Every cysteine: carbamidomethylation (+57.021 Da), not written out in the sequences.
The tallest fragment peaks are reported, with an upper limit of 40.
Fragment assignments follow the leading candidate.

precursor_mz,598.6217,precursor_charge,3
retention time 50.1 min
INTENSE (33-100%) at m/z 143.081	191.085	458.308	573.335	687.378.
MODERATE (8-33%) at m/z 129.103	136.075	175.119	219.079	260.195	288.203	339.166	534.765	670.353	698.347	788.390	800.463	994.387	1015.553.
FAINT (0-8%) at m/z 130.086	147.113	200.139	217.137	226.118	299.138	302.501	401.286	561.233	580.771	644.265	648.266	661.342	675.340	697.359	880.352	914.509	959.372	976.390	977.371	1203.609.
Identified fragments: 175.12 y1; 191.09 a2; 219.08 b2; 288.20 y2; 401.29 y3; 458.31 y4; 573.34 y5; 648.27 b6; 670.35 y6-NH3; 687.38 y6; 788.39 y14++; 800.46 y7; 880.35 b8; 914.51 y8; 976.39 b9-H2O; 977.37 b9-NH3; 994.39 b9; 1015.55 y9; 1203.61 y11
First choice: SMEDKGMTNINDGLLR
Certainty: 0.99
Calculated mass: 1792.8448 Da
Matched intensity: 65%
Source protein: Inter-alpha-trypsin inhibitor heavy chain H3 (ITIH3, Q06033)
Position in protein: 353-368
Organism: Homo sapiens

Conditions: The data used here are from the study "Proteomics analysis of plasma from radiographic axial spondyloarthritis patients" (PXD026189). The biological source of the sample is Homo sapiens. The sample: material: depleted plasma; treatment: adalimumab; clinical group: axial spondyloarthritis, responder. The digesting enzyme was trypsin. Note that the instrument was Q Exactive HF.